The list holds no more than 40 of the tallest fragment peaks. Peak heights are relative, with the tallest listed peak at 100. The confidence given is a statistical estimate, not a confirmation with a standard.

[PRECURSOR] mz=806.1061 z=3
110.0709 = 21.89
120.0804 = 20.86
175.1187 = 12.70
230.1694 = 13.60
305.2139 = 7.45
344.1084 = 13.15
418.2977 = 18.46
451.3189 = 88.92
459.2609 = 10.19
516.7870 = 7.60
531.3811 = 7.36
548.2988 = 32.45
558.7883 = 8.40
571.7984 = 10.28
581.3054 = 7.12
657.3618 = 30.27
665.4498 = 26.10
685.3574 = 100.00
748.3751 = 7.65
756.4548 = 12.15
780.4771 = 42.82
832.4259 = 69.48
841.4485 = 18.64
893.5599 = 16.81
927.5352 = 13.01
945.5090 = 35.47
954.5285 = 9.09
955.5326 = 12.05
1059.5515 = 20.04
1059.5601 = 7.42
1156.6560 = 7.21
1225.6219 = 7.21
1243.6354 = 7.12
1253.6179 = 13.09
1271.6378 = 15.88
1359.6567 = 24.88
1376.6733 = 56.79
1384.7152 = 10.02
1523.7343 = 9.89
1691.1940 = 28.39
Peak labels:
* 451.3189 = y1
* 665.4498 = y3
* 780.4771 = y4
* 893.5599 = y5
* 548.2988 = b2
* 685.3574 = b3
* 832.4259 = b4
* 945.5090 = b5
* 1059.5515 = b6
* 1376.6733 = b9
* 1523.7343 = b10
* 571.7984 = b7-H2O++
* 1243.6354 = b8-H2O
* 1359.6567 = b9-NH3
* 657.3618 = a3
* 110.0709 = immonium H
* 120.0804 = immonium F
* 305.2139 = tag ion
Match: [+304.2071]-NEHFLNTTDFLDTIK[+304.2071]
Estimated confidence: very high, 99%
Formula: C97[13C]14H172N22[15N]4O33 | Monoisotopic mass: 2415.2931 Da | Precursor error: +1.4 ppm | Bond coverage: 10 of 14 | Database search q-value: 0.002 | Protein: Isocitrate dehydrogenase [NADP], mitochondrial (Idh2, P54071) | Neutral mass: 2415.296 Da | Specificity: one end was not made by the enzyme | Order not shown by the fragments: N1-E2, T7-D9, T13-I14

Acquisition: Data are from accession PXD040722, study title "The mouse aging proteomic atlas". Derived from Mus musculus. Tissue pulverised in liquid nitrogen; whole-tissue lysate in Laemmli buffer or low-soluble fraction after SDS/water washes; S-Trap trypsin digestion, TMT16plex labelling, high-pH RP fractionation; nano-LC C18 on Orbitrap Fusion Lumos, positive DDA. The sample: strain: C57BL/6J; genotype: wild type; mixed in run: ages 6, 15, 24 and 30 months. Peptides were produced with trypsin as the protease. Instrument of acquisition: Orbitrap Fusion Lumos.